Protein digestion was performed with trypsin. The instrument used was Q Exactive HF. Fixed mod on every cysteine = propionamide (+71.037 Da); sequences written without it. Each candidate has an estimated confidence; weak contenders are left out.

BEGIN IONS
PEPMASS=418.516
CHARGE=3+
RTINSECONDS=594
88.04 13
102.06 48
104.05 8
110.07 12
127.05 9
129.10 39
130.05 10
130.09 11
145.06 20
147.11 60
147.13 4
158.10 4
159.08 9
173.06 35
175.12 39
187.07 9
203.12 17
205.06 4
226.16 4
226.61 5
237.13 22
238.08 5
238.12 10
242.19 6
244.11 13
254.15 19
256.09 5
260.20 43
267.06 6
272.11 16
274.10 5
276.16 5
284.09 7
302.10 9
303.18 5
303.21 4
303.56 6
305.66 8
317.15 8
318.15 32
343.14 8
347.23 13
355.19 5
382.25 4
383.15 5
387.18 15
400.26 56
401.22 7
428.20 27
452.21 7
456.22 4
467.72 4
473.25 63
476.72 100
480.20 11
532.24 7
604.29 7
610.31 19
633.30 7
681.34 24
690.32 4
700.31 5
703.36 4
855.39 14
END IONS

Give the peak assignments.
175.12 -> y1 +R, 473.25 -> y4 +PNS, 237.13 -> y4²⁺, 610.31 -> y5 +H, 305.66 -> y5²⁺, 681.34 -> y6 +A, 855.39 -> y7 +C, 428.20 -> y7²⁺, 476.72 -> y8²⁺ +P, 318.15 -> y8³⁺, 173.06 -> b2 +DG, 302.10 -> b3 +E, 456.22 -> y4-NH3, 532.24 -> y9-H2O²⁺, 284.09 -> b3-H2O, 88.04 -> a1, 145.06 -> a2, 274.10 -> a3, 159.08 -> internal-GE-CO, 187.07 -> internal-GE, 244.11 -> internal-PC-CO, 272.11 -> internal-PC, 343.14 -> internal-PCA, 480.20 -> internal-PCAH, 102.06 -> imm. E, 110.07 -> imm. H

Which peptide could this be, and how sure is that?
DGEPCAHPNSR - 0.99